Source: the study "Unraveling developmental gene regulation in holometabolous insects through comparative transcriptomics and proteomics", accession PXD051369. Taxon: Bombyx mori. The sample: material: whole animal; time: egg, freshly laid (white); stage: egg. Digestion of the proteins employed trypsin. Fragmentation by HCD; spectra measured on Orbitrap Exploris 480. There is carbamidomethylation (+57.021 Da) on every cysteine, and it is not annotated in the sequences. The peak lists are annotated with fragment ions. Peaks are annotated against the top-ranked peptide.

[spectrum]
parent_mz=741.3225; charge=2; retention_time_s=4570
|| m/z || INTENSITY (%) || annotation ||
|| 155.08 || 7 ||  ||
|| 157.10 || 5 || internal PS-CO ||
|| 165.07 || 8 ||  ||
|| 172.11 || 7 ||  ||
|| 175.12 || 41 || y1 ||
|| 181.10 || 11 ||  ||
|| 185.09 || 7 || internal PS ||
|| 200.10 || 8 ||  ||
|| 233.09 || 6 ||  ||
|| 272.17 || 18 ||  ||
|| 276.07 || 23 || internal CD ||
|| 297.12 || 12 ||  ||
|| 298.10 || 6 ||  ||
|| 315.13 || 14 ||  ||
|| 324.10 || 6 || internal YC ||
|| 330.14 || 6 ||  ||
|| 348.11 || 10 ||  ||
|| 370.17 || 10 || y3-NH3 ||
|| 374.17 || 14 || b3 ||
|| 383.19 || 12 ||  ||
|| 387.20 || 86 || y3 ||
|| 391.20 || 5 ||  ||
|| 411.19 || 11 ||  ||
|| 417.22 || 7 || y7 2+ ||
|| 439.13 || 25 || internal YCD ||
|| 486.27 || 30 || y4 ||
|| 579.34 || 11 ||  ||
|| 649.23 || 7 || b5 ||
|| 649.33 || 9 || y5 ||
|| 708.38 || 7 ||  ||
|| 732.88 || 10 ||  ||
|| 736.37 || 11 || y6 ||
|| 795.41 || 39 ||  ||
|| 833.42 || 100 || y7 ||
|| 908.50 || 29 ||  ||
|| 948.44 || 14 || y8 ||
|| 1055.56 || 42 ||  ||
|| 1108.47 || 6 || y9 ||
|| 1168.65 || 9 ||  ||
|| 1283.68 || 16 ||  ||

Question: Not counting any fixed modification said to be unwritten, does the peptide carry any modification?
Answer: Yes, it has cyclisation to pyroglutamate on the N-terminus.

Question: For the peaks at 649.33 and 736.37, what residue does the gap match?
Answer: A residue mass of 87.03, that of serine (S), matches the observed gap of 87.04.

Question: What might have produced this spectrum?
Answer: [Gln->pyro-Glu]-QVYCDPSYVPDR
Probability correct: 99%
Also possible: none close
Further peaks fit a co-eluting peptide: QADIFISEGLHPR [z=2] - b2 200.10, y2 272.17, b3 315.13, y5 579.34, y6 708.38, y7 795.41, y8 908.50, y9 1055.56, y10 1168.65, y11 1283.68